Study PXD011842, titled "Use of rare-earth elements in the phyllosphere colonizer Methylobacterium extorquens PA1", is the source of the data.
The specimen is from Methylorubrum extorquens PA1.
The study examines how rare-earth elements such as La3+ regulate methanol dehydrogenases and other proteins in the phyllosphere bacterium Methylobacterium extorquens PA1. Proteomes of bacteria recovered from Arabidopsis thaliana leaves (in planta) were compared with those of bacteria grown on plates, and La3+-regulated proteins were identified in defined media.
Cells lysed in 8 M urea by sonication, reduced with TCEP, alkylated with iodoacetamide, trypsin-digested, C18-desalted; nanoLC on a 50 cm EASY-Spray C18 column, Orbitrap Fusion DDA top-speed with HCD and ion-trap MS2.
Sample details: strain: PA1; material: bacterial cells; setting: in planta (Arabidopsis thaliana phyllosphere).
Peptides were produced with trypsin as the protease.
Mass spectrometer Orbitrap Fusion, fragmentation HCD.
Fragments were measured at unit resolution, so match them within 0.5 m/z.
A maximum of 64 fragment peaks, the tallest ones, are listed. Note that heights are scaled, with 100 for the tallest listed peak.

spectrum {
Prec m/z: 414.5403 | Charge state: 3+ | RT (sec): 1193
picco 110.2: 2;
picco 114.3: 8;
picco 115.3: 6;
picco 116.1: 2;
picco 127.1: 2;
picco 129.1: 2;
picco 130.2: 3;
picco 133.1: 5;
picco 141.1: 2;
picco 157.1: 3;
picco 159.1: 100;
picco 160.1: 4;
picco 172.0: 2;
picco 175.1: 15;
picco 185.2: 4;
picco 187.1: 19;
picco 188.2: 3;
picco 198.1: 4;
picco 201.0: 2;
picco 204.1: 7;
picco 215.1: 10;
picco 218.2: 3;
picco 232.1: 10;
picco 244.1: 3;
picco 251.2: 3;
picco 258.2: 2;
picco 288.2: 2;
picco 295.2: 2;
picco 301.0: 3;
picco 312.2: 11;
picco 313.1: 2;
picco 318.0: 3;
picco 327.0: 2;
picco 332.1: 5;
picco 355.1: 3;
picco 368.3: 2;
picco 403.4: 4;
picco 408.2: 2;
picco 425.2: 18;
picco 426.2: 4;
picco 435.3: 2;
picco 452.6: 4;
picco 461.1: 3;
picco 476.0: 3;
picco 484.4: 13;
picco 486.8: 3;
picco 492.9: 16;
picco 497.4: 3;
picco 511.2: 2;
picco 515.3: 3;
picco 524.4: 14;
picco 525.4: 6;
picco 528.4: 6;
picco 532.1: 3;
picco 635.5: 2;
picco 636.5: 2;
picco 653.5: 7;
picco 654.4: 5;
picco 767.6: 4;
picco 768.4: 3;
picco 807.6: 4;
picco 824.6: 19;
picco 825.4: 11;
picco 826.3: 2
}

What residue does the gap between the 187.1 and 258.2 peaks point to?
The spacing comes out at 71.1. That corresponds to alanine (A), residue mass 71.0.

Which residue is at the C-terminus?
Arginine, i.e. R.

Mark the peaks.
y1 +R = 175.1 | y2 +H = 312.2 | y3 +L = 425.2 | y4 +V = 524.4 | y5 +E = 653.5 | y7 +GN = 824.6 | y8(2+) +C[Carbamidomethyl] = 492.9 | y9(2+) +A = 528.4 | b2 +SV = 187.1 | b3 +A = 258.2 | a2 = 159.1 | immonium H = 110.2 | y3 iso1 = 426.2 | y4 iso1 = 525.4 | y7 iso1 = 825.4

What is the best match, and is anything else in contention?
SVAC[Carbamidomethyl]GNEVLHR
Probability: 99%